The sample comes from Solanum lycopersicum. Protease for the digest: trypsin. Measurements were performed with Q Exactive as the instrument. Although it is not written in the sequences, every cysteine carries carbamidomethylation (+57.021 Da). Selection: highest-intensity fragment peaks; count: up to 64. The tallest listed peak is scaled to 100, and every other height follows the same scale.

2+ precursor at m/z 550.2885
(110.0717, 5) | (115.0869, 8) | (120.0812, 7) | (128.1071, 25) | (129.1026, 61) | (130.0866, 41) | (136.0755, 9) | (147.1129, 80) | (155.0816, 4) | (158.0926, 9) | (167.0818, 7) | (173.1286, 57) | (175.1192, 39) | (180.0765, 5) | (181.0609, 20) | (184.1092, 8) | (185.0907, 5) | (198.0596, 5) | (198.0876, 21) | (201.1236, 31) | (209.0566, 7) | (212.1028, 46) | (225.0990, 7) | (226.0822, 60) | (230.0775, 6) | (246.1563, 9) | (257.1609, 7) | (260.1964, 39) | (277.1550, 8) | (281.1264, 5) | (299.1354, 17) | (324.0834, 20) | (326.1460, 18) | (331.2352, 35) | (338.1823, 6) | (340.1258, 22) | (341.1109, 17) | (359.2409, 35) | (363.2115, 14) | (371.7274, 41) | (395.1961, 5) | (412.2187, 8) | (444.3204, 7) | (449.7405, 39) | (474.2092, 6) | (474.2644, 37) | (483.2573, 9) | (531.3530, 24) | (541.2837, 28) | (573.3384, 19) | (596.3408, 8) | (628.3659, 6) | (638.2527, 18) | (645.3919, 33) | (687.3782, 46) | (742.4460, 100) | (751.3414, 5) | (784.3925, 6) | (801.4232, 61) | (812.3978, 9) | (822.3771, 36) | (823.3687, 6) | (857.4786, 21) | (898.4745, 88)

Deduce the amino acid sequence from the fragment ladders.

The precursor's neutral mass is 1098.562 Da, given m/z 550.2885 and charge 2+.

y ladder from the C-terminus, baseline water + proton = 19.018:
y1 147.1129: +128.0951 = K
y2 260.1964: +113.0835 = L/I
y3 331.2352: +71.0388 = A
y4 444.3204: +113.0852 = L/I
y5 531.3530: +87.0326 = S
y6 645.3919: +114.0389 = N
y7 742.4460: +97.0541 = P
y8 857.4786: +115.0326 = D
MH+ minus the last y ion: 242.09 = maybe N + Q; order not shown

Combined: {242.09}DPNSLALK. These steps give only the mass of each gap. L stands for leucine or isoleucine, which have the same mass.

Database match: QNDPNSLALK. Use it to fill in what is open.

- QN: calculated 242.102, observed 242.09
Peptide mass: 1098.567 Da (calculated).

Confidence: 0.99
Peak annotations: 147.1129 is y1, 260.1964 is y2, 331.2352 is y3, 444.3204 is y4, 531.3530 is y5, 645.3919 is y6, 742.4460 is y7, 371.7274 is y7++, 857.4786 is y8, 129.1026 is y1-H2O, 130.0866 is y1-NH3, 628.3659 is y6-NH3, 363.2115 is y7-NH3++, 225.0990 is b2-H2O, 226.0822 is b2-NH3, 340.1258 is b3-H2O, 341.1109 is b3-NH3, 638.2527 is b6-H2O, 751.3414 is b7-H2O, 822.3771 is b8-H2O, 823.3687 is b8-NH3, 541.2837 is p-H2O++, 184.1092 is int PN-CO, 212.1028 is int PN, 230.0775 is int ND, 281.1264 is int PNS-H2O, 299.1354 is int PNS, 483.2573 is int PNSLA, 596.3408 is int PNSLAL
Another precursor seems to contribute: VTPNNVDIAR [z=2] - 175.1192 is y1, 201.1236 is b2, 246.1563 is y2, 359.2409 is y3, 412.2187 is b4, 474.2644 is y4, 573.3384 is y5, 687.3782 is y6, 801.4232 is y7, 898.4745 is y8